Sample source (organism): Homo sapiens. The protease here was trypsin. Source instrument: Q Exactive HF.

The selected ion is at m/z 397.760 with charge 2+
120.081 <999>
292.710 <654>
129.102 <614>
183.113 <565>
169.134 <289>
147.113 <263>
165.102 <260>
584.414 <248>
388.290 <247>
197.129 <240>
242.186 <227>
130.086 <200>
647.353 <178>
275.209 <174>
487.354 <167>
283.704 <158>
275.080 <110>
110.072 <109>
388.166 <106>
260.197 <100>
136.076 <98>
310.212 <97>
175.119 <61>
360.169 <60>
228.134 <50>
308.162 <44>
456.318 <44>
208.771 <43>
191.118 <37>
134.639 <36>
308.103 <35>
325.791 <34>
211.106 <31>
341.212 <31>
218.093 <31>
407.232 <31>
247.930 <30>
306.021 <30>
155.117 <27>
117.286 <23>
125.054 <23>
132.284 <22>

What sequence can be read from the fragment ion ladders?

For the precursor at m/z 397.760 in charge state 2+, the neutral mass is 793.505 Da.

Start at 19.018 (water plus a proton) and follow the y series from the C-terminus:
y1 147.113: +128.095 = K
y2 275.209: +128.096 = K
y3 388.290: +113.081 = L/I
y4 487.354: +99.064 = V
y5 584.414: +97.060 = P
The whole peptide (MH+) lies 210.10 above the last y ion, matching residues left unassigned

b ions, from the N-terminus, starting at a proton (1.007):
b? 211.106: +210.099 = residues left unassigned
b? 308.162: +97.056 = P
b? 407.232: +99.070 = V
From the last b ion to the whole peptide (MH+, less water): 369.27 = residues left unassigned

What the steps support is <210.099>PVLKK; they leave the rest open. Any L could be I.

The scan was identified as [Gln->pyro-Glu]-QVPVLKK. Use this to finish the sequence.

- [Gln->pyro-Glu]-QV: calculated 210.100, observed 210.099
Whole peptide: calculated 793.506 Da, measured 793.505.

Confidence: 99%
Assignments: {"y1-H2O": 129.102, "y1-NH3": 130.086, "y1": 147.113, "a2": 183.113, "b2": 211.106, "y2": 275.209, "y5^2": 292.710, "b3": 308.162, "internal PVL": 310.212, "y3": 388.290, "b4": 407.232, "y4": 487.354, "y5": 584.414}